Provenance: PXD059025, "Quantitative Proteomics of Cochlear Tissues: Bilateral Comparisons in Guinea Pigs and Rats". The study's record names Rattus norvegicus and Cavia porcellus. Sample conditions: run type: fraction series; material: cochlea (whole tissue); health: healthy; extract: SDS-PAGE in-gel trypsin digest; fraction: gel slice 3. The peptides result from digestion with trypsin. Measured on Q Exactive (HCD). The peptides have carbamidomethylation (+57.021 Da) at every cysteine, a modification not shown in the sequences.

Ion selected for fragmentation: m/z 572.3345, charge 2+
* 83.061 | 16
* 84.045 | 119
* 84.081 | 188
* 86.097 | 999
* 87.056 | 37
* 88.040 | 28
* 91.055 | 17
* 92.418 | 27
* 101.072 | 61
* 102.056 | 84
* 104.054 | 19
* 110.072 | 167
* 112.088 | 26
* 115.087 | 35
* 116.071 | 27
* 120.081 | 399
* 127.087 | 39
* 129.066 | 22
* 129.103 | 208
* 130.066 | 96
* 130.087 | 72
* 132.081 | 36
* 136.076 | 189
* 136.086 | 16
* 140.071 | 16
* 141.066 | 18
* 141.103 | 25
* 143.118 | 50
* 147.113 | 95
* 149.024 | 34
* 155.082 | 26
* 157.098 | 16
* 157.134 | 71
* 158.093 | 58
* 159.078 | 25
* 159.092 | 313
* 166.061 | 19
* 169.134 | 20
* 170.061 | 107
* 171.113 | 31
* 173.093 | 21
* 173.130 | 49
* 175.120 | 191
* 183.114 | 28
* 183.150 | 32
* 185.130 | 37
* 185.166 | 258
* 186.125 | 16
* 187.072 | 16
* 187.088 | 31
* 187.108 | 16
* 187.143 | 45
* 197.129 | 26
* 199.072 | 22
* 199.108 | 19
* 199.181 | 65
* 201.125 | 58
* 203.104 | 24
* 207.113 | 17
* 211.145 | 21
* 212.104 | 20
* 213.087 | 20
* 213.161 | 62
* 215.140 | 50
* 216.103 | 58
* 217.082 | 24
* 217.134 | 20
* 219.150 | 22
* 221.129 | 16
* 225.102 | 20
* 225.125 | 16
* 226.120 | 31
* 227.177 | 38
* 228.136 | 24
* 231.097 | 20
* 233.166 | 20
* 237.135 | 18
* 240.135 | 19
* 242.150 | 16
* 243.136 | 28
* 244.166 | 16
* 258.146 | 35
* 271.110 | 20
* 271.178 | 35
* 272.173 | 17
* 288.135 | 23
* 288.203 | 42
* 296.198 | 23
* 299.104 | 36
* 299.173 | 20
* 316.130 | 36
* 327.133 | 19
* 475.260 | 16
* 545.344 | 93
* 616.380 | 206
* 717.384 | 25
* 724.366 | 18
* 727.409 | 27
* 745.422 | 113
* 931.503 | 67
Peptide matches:
#1 LVWEAGSLLR, probability 99%
Precursor error: +8.4 ppm; Protein: Complement C3 (C3, P12387); Protein's organism: Cavia porcellus; Order taken from the database: L1-V2, G6-L8
Fragment ions:
  175.120 y1 +R
  288.203 y2 +L
  545.344 y5 +GSL
  616.380 y6 +A
  745.422 y7 +E
  931.503 y8 +W
  213.161 b2 +LV
  158.093 y1-NH3
  271.178 y2-NH3
  727.409 y7-H2O
  185.166 a2
  240.135 internal-GSL-H2O
  258.146 internal-GSL
  84.045 immonium E-H2O
  86.097 immonium L/I
  102.056 immonium E
  112.088 immonium R-NH3
  159.092 immonium W